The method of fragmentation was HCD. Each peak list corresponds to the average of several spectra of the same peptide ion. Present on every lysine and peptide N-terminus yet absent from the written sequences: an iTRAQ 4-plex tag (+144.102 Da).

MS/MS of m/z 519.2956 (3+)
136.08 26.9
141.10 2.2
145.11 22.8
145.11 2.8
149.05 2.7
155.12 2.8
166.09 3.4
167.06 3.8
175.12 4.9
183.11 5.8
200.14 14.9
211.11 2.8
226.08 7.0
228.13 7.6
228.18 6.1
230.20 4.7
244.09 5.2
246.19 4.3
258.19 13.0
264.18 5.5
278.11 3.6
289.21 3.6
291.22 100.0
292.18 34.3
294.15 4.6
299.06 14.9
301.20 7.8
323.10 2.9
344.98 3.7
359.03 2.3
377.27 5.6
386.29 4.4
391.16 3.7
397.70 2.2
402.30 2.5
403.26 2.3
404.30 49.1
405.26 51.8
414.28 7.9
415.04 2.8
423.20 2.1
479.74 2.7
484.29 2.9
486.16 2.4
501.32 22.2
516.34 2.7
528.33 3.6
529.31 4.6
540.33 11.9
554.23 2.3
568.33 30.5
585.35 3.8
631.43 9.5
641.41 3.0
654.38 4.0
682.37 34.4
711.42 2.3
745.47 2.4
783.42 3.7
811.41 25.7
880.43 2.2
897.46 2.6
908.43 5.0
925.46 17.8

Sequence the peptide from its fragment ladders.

Precursor at m/z 519.2956 and 3+, hence neutral mass 1554.865 Da.

We read the y series from the C-terminus, starting from water plus a proton (19.018):
y1 291.22: +272.20 = K(+144.10)
y2 404.30: +113.08 = L/I
y4 631.43: +227.13 = a gap that could be A + R, or L/I + N, or Q + V
y5 745.47: +114.04 = N
Whole peptide (MH+) minus the last y ion: 810.40 = a gap, left open

With a proton (1.007) as the starting point, the b ladder from the N-terminus reads:
b1 292.18: +291.17 = F with the terminal +144.10
b2 405.26: +113.08 = L/I
b3 568.33: +163.07 = Y
b4 682.37: +114.04 = N
b5 811.41: +129.04 = E
b6 925.46: +114.05 = N

So far the sequence reads FLYNEN<227.13>LK, with masses in place of the unread parts. Mass does not tell L from I, so L stands for either.

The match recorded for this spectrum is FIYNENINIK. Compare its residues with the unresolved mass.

227.13 Da is IN, whose residues add up to 227.127.
Total: 1554.865 Da calculated, 1554.865 Da from the precursor.

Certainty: very strong
Fragment annotation: y1 at 291.22, b2 at 405.26, y2 at 404.30, b4 at 682.37, b1 at 292.18, b3 at 568.33, imm(Y) at 136.08, b5 at 811.41, cleaved tag at 145.11, y3-NH3 at 501.32, b6 at 925.46, int. NI-CO at 200.14, a3 at 540.33, y4 at 631.43, int. NI at 228.13, int. NE-H2O at 226.08, a2 at 377.27, a1 at 264.18, int. NE at 244.09, b6-NH3 at 908.43, y2-H2O at 386.29, a4 at 654.38, a5 at 783.42, int. YN at 278.11, a6 at 897.46, y5 at 745.47